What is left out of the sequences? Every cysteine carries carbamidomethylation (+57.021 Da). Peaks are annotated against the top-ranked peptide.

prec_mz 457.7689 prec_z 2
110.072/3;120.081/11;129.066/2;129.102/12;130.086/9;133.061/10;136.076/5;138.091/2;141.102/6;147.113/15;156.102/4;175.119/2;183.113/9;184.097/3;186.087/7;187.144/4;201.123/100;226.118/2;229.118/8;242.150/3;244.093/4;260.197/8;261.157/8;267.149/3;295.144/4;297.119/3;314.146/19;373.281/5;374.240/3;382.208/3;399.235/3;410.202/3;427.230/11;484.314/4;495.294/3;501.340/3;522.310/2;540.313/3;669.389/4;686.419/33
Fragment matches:
147.113 → y1
260.197 → y2
373.281 → y3
501.340 → y4
686.419 → y6
229.118 → b2
129.102 → y1-H2O
130.086 → y1-NH3
484.314 → y4-NH3
669.389 → y6-NH3
201.123 → a2
186.087 → GQ internal
242.150 → QL internal
314.146 → GQQ internal
427.230 → LGQQ internal
Interpretation: DLGQQLLK, probability 0.98
Modifications: none
Molecular formula: C40H71N11O13
Calculated monoisotopic mass: 913.5233 Da
Matched intensity: 70%
Backbone bonds with an ion: 5 of 7
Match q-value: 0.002
Residues whose order the peaks leave open: D1-L2, G3-Q4

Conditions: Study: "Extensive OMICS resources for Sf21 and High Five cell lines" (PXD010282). Organisms in this study: Spodoptera frugiperda and Trichoplusia ni. Conditions of this sample: strain: Sf21; material: cells; extract: tryptic peptides, high pH reversed-phase prefractionated; method: MaxQuant Andromeda peak list, HCD FTMS. The protease used was trypsin. Where isotope peaks gave a fragment's charge, it was converted to its singly charged m/z.